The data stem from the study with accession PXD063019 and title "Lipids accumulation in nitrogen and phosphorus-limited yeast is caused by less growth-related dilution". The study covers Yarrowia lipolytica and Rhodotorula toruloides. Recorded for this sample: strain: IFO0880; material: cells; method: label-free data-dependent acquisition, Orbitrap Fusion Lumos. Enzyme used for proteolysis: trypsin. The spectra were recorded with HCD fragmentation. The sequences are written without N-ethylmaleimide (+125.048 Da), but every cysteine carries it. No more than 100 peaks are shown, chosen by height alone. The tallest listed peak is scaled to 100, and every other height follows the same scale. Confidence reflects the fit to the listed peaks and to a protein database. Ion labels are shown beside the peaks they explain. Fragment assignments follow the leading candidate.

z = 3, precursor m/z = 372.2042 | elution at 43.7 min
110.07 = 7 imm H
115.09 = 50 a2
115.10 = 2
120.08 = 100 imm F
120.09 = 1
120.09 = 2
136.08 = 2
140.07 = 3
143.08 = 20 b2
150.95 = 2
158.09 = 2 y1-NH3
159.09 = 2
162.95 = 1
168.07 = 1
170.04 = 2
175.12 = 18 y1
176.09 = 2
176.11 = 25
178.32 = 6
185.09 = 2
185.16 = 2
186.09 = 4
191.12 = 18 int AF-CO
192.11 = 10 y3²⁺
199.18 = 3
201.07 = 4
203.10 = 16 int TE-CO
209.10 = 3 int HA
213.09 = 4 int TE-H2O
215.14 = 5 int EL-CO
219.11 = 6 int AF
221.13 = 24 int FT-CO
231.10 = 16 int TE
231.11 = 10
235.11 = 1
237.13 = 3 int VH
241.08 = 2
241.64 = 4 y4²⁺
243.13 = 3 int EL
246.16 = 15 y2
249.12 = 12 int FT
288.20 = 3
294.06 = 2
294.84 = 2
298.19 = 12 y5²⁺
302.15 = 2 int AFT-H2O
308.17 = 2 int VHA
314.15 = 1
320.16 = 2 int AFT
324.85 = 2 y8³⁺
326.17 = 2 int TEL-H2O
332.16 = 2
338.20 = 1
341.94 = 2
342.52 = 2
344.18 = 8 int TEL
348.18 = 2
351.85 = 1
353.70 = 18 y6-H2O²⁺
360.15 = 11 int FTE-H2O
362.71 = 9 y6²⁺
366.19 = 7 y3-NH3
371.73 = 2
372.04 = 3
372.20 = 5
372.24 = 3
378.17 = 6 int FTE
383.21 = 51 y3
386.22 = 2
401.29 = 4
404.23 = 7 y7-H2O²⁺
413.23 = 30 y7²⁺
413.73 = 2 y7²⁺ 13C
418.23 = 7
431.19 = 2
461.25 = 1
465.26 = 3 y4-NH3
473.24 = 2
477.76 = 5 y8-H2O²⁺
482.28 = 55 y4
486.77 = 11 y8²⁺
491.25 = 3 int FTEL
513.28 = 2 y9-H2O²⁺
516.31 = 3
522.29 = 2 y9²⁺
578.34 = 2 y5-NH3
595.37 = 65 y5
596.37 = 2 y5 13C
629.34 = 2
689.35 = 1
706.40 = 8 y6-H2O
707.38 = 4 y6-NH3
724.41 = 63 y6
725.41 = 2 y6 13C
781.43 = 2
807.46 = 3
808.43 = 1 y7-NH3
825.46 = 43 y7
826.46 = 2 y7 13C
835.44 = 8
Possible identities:
* AAFTELVHAR | firm
PTMs: none
Calculated mass: 1113.5931 Da
Precursor error: -2.1 ppm
Precursor neutral mass: 1113.591 Da
Cleavage: one end was not made by the enzyme